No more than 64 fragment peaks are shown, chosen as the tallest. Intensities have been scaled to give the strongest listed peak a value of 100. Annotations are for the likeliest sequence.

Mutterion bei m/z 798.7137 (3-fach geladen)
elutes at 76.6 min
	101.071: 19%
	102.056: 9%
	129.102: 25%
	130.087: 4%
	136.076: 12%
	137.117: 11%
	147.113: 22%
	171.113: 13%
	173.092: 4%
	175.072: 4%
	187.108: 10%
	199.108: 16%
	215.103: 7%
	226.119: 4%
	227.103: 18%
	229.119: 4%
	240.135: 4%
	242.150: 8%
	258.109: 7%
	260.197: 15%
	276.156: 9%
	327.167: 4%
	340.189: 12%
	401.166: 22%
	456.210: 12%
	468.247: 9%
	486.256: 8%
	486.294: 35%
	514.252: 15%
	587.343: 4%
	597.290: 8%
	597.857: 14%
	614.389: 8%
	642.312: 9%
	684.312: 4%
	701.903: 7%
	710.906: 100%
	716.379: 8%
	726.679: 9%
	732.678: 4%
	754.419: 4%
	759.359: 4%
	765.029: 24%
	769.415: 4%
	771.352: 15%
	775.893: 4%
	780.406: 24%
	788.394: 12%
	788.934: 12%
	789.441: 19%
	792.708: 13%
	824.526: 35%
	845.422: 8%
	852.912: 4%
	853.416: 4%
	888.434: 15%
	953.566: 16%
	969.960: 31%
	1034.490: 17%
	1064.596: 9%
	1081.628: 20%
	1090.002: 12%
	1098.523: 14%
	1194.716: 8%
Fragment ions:
| m/z | ion |
|---|---|
| 147.113 | y(1) |
| 260.197 | y(2) |
| 587.343 | y(5) |
| 716.379 | y(6) |
| 845.422 | y(7) |
| 788.394 | y(14)^2 |
| 852.912 | y(15)^2 |
| 888.434 | y(16)^2 |
| 969.960 | y(17)^2 |
| 1034.490 | y(18)^2 |
| 1098.523 | y(19)^2 |
| 732.678 | y(19)^3 |
| 765.029 | y(20)^3 |
| 199.108 | b(2) |
| 327.167 | b(3) |
| 456.210 | b(4) |
| 129.102 | y(1)-18 |
| 130.087 | y(1)-17 |
| 1090.002 | y(19)-17^2 |
| 171.113 | a(2) |
| 792.708 | p-18^3 |
| 258.109 | internal AEG |
| 101.071 | Imm-Q |
| 102.056 | Imm-E |
| 136.076 | Imm-Y |
| 853.416 | y(15)^2+i |
Best match: TPQEYAEGSVEETKEEPTEIK, 98%
Calculated monoisotopic mass: 2393.1122 Da
Precursor mass error: +3.0 ppm
Bond coverage: 12 of 20
From protein: Very large A-kinase anchor protein (CRYBG3, Q68DQ2)
Species: Homo sapiens

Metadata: The analysed material came from Homo sapiens. The sample: material: cells; strain: 143B.TK- and its rho0 derivative (mixed); method: SILAC labelling, Q Exactive; silac mix: rho0 cells versus parental 143B.TK- cells. The digesting enzyme was trypsin. Frag. method: HCD.